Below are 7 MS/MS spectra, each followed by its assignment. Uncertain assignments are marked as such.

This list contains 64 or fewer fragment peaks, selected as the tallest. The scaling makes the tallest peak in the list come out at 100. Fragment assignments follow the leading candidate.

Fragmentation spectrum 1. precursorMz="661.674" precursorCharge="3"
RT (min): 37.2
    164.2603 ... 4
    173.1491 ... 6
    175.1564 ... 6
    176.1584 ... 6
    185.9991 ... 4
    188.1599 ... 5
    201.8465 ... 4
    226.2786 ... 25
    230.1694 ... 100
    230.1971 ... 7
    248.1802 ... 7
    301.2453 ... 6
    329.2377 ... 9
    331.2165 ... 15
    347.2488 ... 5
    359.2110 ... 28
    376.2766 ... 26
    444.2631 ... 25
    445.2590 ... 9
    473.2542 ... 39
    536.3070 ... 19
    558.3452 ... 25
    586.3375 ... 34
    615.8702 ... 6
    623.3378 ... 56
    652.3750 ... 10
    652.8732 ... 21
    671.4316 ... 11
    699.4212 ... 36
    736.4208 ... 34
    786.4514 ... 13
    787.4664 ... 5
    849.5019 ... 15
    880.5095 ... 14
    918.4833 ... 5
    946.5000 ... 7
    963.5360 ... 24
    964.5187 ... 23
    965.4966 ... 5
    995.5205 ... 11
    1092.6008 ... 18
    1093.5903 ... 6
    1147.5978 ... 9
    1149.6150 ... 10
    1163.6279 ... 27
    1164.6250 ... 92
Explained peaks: none
Peptide call: no peptide assigned

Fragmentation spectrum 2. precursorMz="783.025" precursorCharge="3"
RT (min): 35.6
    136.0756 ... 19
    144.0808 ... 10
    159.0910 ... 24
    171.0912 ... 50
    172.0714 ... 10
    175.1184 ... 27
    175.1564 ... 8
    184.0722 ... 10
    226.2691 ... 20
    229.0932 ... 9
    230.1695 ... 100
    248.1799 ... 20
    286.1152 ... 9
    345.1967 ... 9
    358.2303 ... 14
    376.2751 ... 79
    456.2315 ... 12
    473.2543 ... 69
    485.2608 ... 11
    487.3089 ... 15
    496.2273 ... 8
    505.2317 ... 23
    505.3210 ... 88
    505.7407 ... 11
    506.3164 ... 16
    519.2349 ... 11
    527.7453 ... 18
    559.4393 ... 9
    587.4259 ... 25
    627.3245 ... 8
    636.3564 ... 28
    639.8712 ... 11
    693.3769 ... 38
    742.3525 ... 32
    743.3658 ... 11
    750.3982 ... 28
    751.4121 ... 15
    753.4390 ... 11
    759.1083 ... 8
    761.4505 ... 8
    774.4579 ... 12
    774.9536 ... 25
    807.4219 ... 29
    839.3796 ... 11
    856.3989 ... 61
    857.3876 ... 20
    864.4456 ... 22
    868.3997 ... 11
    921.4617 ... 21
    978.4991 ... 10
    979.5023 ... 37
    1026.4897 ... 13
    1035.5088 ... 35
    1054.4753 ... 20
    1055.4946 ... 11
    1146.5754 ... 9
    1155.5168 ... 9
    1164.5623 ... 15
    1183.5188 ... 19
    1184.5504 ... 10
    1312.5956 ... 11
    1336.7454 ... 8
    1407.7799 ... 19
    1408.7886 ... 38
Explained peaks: none
Peptide call: unidentified

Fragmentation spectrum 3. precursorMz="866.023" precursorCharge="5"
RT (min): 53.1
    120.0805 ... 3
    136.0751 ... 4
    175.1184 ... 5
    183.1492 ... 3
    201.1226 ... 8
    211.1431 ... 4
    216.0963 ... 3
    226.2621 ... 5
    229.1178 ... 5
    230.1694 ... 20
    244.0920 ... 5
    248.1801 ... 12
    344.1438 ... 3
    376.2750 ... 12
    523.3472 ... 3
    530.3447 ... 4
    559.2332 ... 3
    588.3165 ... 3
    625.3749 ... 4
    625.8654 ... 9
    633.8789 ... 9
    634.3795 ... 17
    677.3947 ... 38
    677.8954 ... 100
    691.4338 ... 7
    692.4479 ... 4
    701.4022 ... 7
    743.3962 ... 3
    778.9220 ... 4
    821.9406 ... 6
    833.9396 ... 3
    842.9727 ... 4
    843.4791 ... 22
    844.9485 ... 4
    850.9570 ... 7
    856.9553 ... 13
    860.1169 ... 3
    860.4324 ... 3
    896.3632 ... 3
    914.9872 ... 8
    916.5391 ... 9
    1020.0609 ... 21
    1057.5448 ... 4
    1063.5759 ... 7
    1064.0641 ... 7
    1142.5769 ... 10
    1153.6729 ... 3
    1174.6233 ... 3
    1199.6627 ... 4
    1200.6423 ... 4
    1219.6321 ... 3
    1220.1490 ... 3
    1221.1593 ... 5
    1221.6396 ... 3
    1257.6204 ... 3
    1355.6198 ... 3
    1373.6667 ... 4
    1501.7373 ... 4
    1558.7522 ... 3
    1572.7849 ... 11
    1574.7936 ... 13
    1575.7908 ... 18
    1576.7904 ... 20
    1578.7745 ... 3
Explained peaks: 175.1184 = y1 +R | 1142.5769 = y9 | 1257.6204 = y10 +D | 588.3165 = b4 | 701.4022 = b5 +L | 1200.6423 = b10 | 743.3962 = b12^2+ +ER | 120.0805 = immonium F | 230.1694 = intact tag
Peptide call: [TMT6plex]-EAASLLEAGEERPGEQSQGTQSQGSALQDPEC[Carbamidomethyl]FAHLLR
Confidence: tentative

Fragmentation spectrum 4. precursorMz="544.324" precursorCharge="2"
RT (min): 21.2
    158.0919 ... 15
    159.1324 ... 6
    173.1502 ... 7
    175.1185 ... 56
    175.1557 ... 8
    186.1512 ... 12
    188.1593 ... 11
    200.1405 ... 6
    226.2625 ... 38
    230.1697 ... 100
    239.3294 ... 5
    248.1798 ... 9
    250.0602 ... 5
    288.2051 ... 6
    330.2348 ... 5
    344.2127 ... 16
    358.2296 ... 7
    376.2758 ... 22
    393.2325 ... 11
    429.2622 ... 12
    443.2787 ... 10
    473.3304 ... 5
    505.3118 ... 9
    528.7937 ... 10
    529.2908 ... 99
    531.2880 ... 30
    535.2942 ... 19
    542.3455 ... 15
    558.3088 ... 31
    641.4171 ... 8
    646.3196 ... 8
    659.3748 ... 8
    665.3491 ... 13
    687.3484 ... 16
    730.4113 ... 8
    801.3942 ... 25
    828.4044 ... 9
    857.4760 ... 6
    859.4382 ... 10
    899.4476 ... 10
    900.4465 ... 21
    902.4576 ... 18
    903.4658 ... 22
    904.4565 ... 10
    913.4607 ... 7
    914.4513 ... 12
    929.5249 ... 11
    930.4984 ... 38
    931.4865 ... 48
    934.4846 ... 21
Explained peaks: 175.1185 = y1 +R | 659.3748 = y6 | 730.4113 = y7 +A | 358.2296 = b1 +[TMT6plex]-Q | 429.2622 = b2 +A | 542.3455 = b3 +I | 641.4171 = b4 +V | 158.0919 = y1-NH3 | 330.2348 = a1 | 230.1697 = intact tag
Peptide call: [TMT6plex]-QAIVNASR
Confidence: leaning

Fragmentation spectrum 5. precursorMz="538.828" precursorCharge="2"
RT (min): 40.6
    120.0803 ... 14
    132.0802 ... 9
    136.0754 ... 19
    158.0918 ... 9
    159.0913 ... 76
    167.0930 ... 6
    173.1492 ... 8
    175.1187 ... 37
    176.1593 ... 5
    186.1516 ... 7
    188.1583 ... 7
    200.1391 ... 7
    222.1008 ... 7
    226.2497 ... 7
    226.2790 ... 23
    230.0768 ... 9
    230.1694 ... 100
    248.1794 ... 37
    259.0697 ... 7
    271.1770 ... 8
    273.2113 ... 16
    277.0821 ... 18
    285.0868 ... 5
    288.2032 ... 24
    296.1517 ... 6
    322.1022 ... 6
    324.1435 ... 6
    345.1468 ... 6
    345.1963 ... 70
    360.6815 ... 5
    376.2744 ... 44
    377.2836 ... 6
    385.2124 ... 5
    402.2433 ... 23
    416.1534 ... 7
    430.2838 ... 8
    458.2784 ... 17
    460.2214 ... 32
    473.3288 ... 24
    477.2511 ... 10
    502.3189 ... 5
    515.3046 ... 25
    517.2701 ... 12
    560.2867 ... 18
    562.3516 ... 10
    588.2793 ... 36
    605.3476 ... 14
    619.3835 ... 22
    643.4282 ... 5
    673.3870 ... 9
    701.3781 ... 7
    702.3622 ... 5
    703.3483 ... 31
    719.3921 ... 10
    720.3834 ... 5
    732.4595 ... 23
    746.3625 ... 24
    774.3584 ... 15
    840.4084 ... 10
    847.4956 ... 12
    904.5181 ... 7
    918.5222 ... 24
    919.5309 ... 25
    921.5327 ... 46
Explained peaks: none
Peptide call: no peptide assigned

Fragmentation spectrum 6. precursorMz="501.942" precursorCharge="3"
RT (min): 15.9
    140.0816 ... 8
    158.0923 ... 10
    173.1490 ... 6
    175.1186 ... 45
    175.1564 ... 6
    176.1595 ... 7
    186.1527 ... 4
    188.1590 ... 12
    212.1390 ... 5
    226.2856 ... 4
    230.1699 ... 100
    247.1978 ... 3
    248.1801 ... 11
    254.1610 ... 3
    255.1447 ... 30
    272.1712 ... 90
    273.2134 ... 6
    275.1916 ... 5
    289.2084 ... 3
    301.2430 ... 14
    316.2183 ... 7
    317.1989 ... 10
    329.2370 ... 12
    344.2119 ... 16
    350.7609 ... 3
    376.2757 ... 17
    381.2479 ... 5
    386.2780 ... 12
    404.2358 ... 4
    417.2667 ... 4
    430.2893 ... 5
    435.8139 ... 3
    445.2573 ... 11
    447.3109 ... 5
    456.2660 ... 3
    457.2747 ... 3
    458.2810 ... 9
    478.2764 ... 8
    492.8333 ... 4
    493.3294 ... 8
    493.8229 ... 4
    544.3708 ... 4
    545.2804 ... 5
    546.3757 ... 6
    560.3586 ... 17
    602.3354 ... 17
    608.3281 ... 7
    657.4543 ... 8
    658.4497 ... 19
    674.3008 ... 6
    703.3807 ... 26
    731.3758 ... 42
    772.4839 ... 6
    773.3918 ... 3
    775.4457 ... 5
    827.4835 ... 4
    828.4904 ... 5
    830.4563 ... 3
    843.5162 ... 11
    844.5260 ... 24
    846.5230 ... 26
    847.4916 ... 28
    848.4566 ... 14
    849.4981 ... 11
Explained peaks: none
Peptide call: no reliable match

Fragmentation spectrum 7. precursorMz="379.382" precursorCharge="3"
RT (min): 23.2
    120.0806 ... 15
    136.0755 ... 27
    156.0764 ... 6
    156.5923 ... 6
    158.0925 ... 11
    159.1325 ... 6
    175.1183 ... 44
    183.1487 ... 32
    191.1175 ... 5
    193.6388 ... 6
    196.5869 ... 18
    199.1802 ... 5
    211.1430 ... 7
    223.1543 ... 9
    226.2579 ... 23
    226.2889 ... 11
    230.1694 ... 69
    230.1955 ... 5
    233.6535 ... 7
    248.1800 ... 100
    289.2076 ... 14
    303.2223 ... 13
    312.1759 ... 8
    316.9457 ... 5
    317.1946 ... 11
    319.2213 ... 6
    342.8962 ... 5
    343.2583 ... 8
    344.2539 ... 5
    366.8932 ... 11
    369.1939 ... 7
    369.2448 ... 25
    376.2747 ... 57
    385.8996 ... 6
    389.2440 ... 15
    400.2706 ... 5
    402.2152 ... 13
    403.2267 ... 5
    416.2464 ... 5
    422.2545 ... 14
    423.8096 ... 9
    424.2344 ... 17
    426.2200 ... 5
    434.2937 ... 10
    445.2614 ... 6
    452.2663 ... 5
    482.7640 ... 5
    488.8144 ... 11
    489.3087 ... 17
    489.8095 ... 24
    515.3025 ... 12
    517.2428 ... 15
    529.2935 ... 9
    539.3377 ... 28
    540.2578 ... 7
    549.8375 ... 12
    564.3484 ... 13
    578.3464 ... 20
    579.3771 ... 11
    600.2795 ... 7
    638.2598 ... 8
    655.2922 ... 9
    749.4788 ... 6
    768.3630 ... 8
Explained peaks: none
Peptide call: unknown

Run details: Source species: Homo sapiens. Sample details: strain: SaOS-2; material: osteosarcoma cells; tmt mix: MST4 overexpression and empty vector control, three replicates each. Protein digestion was performed with trypsin. Note that the data were acquired on Orbitrap Fusion with HCD fragmentation.